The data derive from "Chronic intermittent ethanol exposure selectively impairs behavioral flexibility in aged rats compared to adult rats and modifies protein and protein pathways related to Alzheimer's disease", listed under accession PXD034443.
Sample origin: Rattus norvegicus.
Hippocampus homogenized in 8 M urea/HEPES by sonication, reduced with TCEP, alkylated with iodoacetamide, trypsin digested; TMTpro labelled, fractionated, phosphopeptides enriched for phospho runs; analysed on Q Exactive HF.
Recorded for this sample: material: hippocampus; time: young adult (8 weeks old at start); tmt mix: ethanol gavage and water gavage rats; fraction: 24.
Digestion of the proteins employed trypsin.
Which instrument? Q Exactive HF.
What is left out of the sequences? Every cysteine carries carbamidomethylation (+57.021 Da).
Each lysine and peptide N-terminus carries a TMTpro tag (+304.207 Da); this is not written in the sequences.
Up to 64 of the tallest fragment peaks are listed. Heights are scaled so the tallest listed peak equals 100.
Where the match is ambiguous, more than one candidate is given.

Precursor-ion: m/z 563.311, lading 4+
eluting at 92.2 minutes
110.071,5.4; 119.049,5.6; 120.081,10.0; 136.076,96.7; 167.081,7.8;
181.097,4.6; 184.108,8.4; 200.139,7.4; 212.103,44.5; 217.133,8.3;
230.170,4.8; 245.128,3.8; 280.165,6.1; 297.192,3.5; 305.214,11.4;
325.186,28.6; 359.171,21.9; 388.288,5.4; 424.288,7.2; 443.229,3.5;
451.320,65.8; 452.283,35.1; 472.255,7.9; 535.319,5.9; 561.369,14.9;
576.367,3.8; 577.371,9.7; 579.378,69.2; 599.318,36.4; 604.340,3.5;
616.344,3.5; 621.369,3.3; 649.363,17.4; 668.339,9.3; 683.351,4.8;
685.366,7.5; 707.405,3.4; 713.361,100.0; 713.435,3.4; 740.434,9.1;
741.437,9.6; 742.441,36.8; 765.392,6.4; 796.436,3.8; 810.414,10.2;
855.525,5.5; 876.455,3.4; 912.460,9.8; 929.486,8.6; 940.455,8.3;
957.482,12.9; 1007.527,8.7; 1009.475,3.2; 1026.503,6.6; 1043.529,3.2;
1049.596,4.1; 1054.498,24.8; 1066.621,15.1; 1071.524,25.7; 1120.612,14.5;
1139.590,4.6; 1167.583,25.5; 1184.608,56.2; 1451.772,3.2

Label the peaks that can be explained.
  451.320 y1 +K
  579.378 y2 +Q
  742.441 y3 +Y
  855.525 y4 +L
  1066.621 y6 +PN
  452.283 b1 +F
  599.318 b2 +M[Oxidation]
  713.361 b3 +N
  810.414 b4 +P
  957.482 b5 +F
  1071.524 b6 +N
  1184.608 b7 +L
  561.369 y2-H2O
  1049.596 y6-NH3
  535.319 b2-CH4SO
  649.363 b3-CH4SO
  940.455 b5-NH3
  1007.527 b6-CH4SO
  1054.498 b6-NH3
  1120.612 b7-CH4SO
  1167.583 b7-NH3
  424.288 a1
  685.366 a3
  929.486 a5
  1043.529 a6
  184.108 internal NP-CO
  212.103 internal NP
  217.133 internal PF-CO
  245.128 internal PF
  325.186 internal NLP
  359.171 internal NPF
  472.255 internal PFNL
  683.351 internal PFNLPN
  120.081 imm F
  136.076 imm Y
  305.214 tag ion

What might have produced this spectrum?
#1 FM[Oxidation]NPFNLPNLYQK	high

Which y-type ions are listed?
y1, y2, y3, y4 and y6.

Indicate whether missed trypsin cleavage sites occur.
None present.

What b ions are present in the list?
b1, b2, b3, b4, b5, b6 and b7.